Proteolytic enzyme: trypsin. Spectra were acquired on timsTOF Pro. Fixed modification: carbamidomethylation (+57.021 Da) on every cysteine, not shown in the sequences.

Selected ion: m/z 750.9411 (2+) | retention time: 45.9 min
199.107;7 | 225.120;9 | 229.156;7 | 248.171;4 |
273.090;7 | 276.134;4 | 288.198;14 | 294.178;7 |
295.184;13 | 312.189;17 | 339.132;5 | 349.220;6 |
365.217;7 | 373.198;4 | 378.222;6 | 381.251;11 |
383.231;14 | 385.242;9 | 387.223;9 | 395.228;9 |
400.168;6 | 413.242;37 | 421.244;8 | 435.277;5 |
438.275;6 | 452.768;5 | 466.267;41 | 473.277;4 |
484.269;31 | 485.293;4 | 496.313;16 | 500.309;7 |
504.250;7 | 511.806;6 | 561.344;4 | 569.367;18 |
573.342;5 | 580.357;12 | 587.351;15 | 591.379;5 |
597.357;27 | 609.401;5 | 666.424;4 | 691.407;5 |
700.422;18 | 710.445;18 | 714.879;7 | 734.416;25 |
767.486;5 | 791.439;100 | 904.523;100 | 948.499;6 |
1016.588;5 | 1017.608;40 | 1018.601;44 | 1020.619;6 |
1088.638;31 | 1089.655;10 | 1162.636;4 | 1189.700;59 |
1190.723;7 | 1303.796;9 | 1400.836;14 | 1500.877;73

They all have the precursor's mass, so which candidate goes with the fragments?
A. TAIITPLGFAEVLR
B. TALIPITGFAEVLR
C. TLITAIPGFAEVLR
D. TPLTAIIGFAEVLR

Option D. Compare the matched b and y ions: 10 for A, 8 for B, 7 for C and 16 for D.

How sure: 99%
Assignments:
199.11	b2
276.13	GFA internal
288.20	y2
294.18	b3-H2O
312.19	b3
385.24	a4
387.22	y7-H2O^2+
395.23	b4-H2O
413.24	b4
452.77	y8^2+
466.27	b5-H2O
484.27	b5
496.31	PLTAI internal
500.31	y9-H2O^2+
569.37	a6
587.35	y5
597.36	b6
691.41	y13-H2O^2+
700.42	y13^2+
710.45	b7
734.42	y6
791.44	y7
904.52	y8
1017.61	y9
1088.64	y10
1189.70	y11
1500.88	parent